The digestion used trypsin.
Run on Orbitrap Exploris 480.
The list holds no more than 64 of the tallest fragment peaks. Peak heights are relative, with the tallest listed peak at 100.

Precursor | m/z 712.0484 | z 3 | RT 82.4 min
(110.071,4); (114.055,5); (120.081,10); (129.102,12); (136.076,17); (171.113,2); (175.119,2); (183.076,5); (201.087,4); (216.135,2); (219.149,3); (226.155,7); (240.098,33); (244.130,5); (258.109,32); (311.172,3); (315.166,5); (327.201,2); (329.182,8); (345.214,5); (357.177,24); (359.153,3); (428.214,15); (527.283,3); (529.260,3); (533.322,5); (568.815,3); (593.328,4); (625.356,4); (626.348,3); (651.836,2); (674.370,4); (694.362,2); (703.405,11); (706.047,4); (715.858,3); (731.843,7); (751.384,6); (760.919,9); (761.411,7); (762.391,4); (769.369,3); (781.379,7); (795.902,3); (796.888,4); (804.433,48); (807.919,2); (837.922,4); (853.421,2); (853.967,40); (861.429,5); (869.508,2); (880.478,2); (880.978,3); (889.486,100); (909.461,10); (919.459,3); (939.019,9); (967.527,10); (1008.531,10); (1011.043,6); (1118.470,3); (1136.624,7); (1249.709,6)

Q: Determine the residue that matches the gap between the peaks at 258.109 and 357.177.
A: The residue mass of valine (V) is 99.068, which matches the gap of 99.068.

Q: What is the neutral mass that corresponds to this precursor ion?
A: The expression (m/z − 1.00728) × 3 evaluates to 2133.123 Da.

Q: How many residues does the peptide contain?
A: The peptide has 20 residues.

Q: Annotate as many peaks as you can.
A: 175.119 is y1, 533.322 is y4, 762.391 is y6, 909.461 is y7, 1008.531 is y8, 1136.624 is y9, 568.815 is y9²⁺, 1249.709 is y10, 625.356 is y10²⁺, 703.405 is y12²⁺, 760.919 is y13²⁺, 804.433 is y14²⁺, 853.967 is y15²⁺, 889.486 is y16²⁺, 939.019 is y17²⁺, 626.348 is y17³⁺, 967.527 is y18²⁺, 1011.043 is y19²⁺, 674.370 is y19³⁺, 114.055 is b1, 201.087 is b2, 258.109 is b3, 357.177 is b4, 428.214 is b5, 527.283 is b6, 880.478 is y16-H2O²⁺, 880.978 is y16-NH3²⁺, 183.076 is b2-H2O, 240.098 is b3-H2O, 329.182 is a4, 706.047 is parent-H2O³⁺, 171.113 is VA internal, 244.130 is SGV internal, 315.166 is SGVA internal, 327.201 is GVAV internal, 359.153 is VSDG internal, 120.081 is imm F

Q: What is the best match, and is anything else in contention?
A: [Acetyl]-ASGVAVSDGVIKVFNDMKVR [99%]